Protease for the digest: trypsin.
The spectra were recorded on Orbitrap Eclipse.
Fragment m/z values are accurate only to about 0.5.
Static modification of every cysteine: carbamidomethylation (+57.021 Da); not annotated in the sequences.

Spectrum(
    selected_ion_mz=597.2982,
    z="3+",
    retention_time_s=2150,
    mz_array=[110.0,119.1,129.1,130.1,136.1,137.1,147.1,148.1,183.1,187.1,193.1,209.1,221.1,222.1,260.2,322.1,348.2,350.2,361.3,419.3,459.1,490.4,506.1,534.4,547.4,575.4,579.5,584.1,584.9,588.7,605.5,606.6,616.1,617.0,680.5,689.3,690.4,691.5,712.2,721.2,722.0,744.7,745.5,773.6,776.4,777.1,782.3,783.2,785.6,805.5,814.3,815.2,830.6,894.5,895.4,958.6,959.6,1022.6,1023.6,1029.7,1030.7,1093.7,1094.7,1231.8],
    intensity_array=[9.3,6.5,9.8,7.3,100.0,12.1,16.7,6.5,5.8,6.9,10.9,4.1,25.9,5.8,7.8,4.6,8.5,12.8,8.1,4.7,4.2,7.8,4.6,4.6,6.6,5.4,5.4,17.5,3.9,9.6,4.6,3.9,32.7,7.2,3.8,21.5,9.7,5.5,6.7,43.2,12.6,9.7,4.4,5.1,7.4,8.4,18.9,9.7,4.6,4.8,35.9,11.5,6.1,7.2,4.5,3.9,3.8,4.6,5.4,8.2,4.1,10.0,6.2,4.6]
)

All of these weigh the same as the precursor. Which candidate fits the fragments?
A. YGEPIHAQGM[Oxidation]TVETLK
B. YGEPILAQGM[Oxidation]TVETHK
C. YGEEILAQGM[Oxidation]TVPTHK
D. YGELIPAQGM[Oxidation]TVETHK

The answer is A.

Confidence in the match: 0.99
Identified fragments: imm. H = 110.0, y1-H2O = 129.1, imm. Y = 136.1, y1 = 147.1, a2 = 193.1, b2 = 221.1, y2 = 260.2, a3 = 322.1, b3 = 350.2, y3 = 361.3, y4 = 490.4, y10^2 = 547.4, y11^2 = 616.1, y6 = 690.4, y6 M+1 = 691.5, y13^2 = 721.2, y14-H2O^2 = 776.4, y14^2 = 785.6, y15^2 = 814.3, y8 = 894.5, y8 M+1 = 895.4, y9 = 1022.6, y10 = 1093.7, y10 M+1 = 1094.7